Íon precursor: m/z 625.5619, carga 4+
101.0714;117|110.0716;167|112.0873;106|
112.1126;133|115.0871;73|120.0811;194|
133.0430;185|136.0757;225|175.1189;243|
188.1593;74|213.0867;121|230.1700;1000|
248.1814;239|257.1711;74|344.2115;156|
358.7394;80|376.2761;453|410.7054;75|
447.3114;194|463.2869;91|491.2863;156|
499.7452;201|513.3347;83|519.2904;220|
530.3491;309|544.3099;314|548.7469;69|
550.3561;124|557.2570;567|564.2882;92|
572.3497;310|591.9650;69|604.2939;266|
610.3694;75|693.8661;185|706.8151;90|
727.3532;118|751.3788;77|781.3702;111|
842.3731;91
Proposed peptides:
#1 [TMT6plex]-K[TMT6plex]EQQDSPDDRDYFQNR - 99%
Mods: a TMT 6/10/11-plex tag on the N-terminus and a TMT 6/10/11-plex tag on K1; Molecular formula: C100[13C]8H165N29[15N]2O37; Precursor error: -0.3 ppm; Share of listed intensity explained: 50%; Bond coverage: 8 of 15; Precursor neutral mass: 2498.218 Da; Residues whose order the peaks leave open: K1-E2, Q3-D5, S6-D8, F13-N15
Annotated peaks:
mz,ion
175.1189,y1
564.2882,y4
727.3532,y5
842.3731,y6
499.7452,y7²⁺
557.2570,y8²⁺
706.8151,y11²⁺
358.7394,b2²⁺
544.3099,b5²⁺
693.8661,b8²⁺
751.3788,b9²⁺
548.7469,y8-NH3²⁺
101.0714,immonium Q
112.0873,immonium R-NH3
120.0811,immonium F
136.0757,immonium Y
230.1700,whole tag

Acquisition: The sample analysed here came from Canis lupus familiaris. Recorded for this sample: material: blood plasma. The digesting enzyme was trypsin. Spectrometer: Q Exactive Plus.